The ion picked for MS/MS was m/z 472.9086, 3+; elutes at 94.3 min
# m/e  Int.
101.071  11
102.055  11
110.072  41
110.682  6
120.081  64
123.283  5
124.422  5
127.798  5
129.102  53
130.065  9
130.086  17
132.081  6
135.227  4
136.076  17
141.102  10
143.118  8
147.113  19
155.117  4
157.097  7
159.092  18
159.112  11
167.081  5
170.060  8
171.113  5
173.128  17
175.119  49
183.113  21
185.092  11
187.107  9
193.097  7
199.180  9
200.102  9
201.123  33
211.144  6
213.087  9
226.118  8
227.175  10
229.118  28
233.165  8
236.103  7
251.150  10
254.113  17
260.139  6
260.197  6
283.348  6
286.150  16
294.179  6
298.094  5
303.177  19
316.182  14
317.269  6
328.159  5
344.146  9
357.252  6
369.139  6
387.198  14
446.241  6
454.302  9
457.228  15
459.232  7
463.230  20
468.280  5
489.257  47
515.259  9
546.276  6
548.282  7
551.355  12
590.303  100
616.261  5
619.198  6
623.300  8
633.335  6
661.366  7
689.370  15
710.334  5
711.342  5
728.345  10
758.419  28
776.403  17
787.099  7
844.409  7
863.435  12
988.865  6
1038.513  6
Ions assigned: y1 175.119 | y2 303.177 | y3 489.257 | y4 590.303 | y5 689.370 | y6 776.403 | y7 863.435 | b2 229.118 | b4 457.228 | b7 728.345 | y2-NH3 286.150 | b6-H2O 623.300 | b7-H2O 710.334 | a2 201.123 | internal DID 344.146 | internal VTWQ 515.259 | immonium Q 101.071 | immonium W 159.092
Possible sequences:
#1 LDIDPSSVTWQR (prob. 99%)
Calculated monoisotopic mass: 1415.7045 Da
Observed mass: 1415.704 Da
Residues the ladder does not order: L1-D2, I3-D4

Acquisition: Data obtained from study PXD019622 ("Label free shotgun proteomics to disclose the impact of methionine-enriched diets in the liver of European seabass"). The sample was taken from Dicentrarchus labrax. Sample details: material: liver; time: 85 days of feeding. The peptides result from digestion with trypsin. Note that the instrument was Q Exactive.